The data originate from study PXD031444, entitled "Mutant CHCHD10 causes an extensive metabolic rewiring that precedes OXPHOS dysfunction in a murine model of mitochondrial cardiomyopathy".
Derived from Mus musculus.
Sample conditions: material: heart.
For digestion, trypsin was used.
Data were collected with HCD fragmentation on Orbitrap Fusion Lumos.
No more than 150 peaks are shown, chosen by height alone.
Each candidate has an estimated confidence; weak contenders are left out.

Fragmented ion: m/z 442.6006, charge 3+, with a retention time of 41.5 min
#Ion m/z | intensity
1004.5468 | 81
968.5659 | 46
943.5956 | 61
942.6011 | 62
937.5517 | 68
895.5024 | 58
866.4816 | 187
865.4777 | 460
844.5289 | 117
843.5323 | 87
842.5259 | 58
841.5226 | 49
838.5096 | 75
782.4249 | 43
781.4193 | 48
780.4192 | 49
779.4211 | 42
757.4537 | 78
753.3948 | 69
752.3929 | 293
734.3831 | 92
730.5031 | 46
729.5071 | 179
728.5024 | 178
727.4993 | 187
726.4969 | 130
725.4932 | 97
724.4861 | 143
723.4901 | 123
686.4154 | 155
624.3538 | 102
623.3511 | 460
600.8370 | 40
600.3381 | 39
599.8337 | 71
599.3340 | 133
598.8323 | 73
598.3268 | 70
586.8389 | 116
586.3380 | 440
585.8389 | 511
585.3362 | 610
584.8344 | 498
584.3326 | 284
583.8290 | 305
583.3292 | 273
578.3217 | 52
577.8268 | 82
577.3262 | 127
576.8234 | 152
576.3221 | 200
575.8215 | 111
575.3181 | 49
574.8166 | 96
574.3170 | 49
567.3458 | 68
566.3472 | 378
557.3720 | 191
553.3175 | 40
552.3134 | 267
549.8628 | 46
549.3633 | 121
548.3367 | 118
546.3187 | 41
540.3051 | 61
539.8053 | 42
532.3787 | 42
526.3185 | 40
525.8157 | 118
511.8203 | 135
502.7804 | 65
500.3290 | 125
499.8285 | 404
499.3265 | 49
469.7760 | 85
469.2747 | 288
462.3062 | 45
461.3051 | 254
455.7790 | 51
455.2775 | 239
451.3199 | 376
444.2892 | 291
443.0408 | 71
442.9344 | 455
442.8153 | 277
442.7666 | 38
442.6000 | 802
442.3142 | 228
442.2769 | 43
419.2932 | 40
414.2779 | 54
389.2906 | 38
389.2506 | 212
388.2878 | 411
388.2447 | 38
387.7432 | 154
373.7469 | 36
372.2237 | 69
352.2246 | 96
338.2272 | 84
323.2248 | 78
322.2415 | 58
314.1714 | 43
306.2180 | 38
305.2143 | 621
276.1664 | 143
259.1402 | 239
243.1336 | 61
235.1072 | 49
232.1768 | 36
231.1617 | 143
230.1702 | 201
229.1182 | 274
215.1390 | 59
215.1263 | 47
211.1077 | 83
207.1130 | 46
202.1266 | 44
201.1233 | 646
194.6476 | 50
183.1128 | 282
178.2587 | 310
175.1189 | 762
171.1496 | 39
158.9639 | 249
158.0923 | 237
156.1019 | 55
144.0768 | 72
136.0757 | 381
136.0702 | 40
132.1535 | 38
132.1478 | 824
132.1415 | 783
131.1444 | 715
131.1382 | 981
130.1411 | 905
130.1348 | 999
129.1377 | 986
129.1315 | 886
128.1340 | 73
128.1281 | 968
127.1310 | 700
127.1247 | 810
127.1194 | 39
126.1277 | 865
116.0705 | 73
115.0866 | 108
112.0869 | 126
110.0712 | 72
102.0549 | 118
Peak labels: 102.05 imm E, 112.09 imm R-NH3, 126.13 tag reporter, 127.12 tag reporter, 127.12 tag reporter, 127.13 tag reporter, 128.13 tag reporter, 128.13 tag reporter, 129.13 tag reporter, 129.14 tag reporter, 130.13 tag reporter, 130.14 tag reporter, 131.14 tag reporter, 131.14 tag reporter, 132.14 tag reporter, 132.15 tag reporter, 132.15 tag reporter, 136.08 imm Y, 158.09 y1-NH3, 175.12 y1, 231.16 b1++, 259.14 y2-NH3, 276.17 y2, 305.21 cleaved tag, 306.22 cleaved tag 13C, 314.17 LEA internal, 352.22 b3++, 372.22 y3-NH3, 387.74 b4++, 388.24 b4++ 13C, 389.25 y3, 442.60 prec+++, 442.93 prec+++ 13C, 469.27 b5++, 469.78 b5++ 13C, 525.82 b6++, 526.32 b6++ 13C, 552.31 y4, 553.32 y4 13C, 557.37 b2-NH3, 623.35 y5, 624.35 y5 13C, 686.42 b3-NH3, 734.38 y6-H2O, 752.39 y6, 753.39 y6 13C, 757.45 b4-NH3, 865.48 y7, 866.48 y7 13C
Peptide candidates: {"[TMTpro]-RLEAYLTR": "confident"}
Modifications: a TMTpro tag on the N-terminus
Chemical formula: C53[13C]7H101N15[15N]2O16
Precursor mass error: +0.9 ppm
Matched intensity: 57%
Cleavages seen: 7 of 7
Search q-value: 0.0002
Organism: Mus musculus
Stretches of unproven order: none